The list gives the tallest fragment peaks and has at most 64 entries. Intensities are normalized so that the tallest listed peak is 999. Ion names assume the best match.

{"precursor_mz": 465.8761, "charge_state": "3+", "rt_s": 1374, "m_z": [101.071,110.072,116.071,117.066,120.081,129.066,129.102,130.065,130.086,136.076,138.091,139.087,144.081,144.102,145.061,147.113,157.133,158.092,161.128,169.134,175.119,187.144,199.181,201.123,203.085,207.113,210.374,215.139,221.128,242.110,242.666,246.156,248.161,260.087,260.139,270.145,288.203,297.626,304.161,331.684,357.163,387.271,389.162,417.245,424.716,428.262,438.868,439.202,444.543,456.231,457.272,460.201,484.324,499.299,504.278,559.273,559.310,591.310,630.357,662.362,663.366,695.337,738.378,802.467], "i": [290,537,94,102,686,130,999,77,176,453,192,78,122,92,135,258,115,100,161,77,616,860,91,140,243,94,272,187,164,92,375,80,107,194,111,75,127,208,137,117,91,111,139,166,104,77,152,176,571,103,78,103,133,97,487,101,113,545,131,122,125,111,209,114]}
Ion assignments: 175.119 [y1], 304.161 [y2], 417.245 [y3], 504.278 [y4], 591.310 [y5], 738.378 [y6], 559.273 [y9²⁺], 158.092 [y1-NH3], 424.716 [y7-H2O²⁺], 444.543 [parent-CH4SO³⁺], 460.201 [parent-NH3³⁺], 101.071 [imm(Q)], 110.072 [imm(H)], 120.081 [imm(F)]
Peptide call: MM[Oxidation]NHQFSSLER [low] / M[Oxidation]MNHQFSSLER [very low]
Localization is not certain.
Protein: Aerobic glycerol-3-phosphate dehydrogenase (glpD, P18158)
Species: Bacillus subtilis
Neutral mass: 1394.606 Da

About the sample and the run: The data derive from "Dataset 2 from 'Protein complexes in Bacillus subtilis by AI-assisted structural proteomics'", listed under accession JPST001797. This one is from Bacillus subtilis subsp. subtilis str. 168. Recorded for this sample: strain: 168; material: cell debris (insoluble fraction); treatment: in-cell crosslinking with DSSO; fraction: SCX 14. Proteins were cut into peptides with trypsin. Instrument used: Q Exactive HF.